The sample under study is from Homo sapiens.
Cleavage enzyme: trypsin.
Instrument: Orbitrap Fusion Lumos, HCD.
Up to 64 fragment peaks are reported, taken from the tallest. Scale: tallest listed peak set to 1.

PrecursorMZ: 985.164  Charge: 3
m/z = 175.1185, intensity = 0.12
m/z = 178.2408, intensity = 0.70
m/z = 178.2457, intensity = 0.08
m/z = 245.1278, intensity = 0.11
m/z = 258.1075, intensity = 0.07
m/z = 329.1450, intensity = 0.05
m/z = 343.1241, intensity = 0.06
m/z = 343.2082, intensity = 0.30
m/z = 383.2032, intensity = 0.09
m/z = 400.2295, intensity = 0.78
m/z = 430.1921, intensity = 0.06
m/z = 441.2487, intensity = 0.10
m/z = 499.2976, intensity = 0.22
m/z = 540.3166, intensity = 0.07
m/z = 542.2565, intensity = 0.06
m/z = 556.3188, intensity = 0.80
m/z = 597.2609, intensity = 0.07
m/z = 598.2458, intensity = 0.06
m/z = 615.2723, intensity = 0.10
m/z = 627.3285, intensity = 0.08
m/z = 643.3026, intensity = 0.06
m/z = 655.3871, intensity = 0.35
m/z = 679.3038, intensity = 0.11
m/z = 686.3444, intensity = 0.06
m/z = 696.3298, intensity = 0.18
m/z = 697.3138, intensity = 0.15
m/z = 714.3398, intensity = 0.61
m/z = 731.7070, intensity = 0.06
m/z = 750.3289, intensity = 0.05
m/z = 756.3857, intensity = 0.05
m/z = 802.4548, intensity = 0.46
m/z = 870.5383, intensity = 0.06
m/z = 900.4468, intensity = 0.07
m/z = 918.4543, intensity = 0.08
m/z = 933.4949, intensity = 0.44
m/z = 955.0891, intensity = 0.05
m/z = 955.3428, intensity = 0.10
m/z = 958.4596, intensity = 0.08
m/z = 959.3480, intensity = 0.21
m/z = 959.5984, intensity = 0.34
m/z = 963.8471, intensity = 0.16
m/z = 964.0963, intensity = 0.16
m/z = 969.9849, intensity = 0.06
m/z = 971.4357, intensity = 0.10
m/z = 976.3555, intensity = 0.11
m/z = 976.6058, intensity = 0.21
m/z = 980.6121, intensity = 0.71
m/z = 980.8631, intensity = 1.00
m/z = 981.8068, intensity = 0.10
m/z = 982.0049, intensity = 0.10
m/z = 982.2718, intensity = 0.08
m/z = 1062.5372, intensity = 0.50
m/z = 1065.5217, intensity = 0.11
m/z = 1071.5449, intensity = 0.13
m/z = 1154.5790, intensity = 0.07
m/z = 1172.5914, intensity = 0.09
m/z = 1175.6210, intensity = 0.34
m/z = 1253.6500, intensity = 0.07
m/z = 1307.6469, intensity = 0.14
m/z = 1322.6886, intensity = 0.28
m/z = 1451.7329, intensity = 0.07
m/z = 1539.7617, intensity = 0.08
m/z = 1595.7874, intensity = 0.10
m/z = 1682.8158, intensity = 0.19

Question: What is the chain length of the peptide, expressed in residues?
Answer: The peptide has 29 residues.

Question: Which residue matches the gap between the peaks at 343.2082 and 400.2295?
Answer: The distance between the peaks is 57.0213, which fits the residue mass of glycine (G), 57.0215.

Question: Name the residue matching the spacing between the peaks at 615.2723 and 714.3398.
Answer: A difference of 99.0675 is observed; it matches valine (V), residue mass 99.0684.

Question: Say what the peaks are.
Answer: 175.1185: y1 | 343.2082: y3 | 400.2295: y4 | 499.2976: y5 | 556.3188: y6 | 655.3871: y7 | 802.4548: y8 | 933.4949: y9 | 1062.5372: y10 | 1175.6210: y11 | 1322.6886: y12 | 1451.7329: y13 | 1595.7874: y15 | 1682.8158: y16 | 430.1921: b5 | 615.2723: b7 | 714.3398: b8 | 958.4596: b10 | 1071.5449: b11 | 1172.5914: b12 | 383.2032: y4-17 | 597.2609: b7-18 | 598.2458: b7-17 | 696.3298: b8-18 | 697.3138: b8-17 | 1154.5790: b12-18 | 1253.6500: b13-18 | 686.3444: a8 | 245.1278: internal-PF | 258.1075: internal-AGE | 329.1450: internal-AGEA

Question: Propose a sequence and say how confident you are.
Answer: ATAGEANVPFITVSGSEFLEMFVGVGPAR
Probability: 0.99
Could also be: none found

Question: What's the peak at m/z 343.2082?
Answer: m/z 343.2082 is identified as y3, representing the last 3 residues (PAR), charge 1+.

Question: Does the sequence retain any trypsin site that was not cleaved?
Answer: Zero missed sites.

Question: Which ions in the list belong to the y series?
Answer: y1, y3, y4, y5, y6, y7, y8, y9, y10, y11, y12, y13, y15 and y16.

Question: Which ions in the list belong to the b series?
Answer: b5, b7, b8, b10, b11 and b12.